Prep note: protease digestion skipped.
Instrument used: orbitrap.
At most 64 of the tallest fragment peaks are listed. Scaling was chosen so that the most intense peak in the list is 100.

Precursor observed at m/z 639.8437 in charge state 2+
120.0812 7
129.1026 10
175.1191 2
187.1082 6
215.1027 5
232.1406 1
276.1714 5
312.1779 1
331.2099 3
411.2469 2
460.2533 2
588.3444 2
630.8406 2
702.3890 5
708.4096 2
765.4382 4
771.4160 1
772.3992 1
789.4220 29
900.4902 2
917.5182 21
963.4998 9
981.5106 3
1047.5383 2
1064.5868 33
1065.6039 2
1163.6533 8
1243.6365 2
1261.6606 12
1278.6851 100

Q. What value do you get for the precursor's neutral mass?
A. Computed: 1277.673 Da. Method: (m/z − 1.00728) × 2.

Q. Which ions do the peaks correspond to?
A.
120.0812 immonium F
175.1191 y_1+
187.1082 a_2+
215.1027 b_2+
232.1406 y_2+
276.1714 FK internal
331.2099 y_3+
460.2533 y_4+
588.3444 y_5+
630.8406 p-H2O++
702.3890 y_6+
771.4160 y_7-H2O+
772.3992 y_7-NH3+
789.4220 y_7+
900.4902 y_8-NH3+
917.5182 y_8+
1047.5383 b_9+
1064.5868 y_9+
1163.6533 y_10+
1278.6851 p+

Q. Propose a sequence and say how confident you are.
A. DVFKSNKEVGR (99%)

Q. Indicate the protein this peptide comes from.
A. Germinal-center associated nuclear protein (MCM3AP, O60318), residues 344 to 354.

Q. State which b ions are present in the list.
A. b2 and b9.

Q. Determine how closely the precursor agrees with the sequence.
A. The theoretical m/z is 639.8437, which gives an error of 0.0 ppm.

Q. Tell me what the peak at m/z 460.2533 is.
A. At m/z 460.2533 the ion is y_4+, which denotes the last 4 residues (EVGR), charge 1+.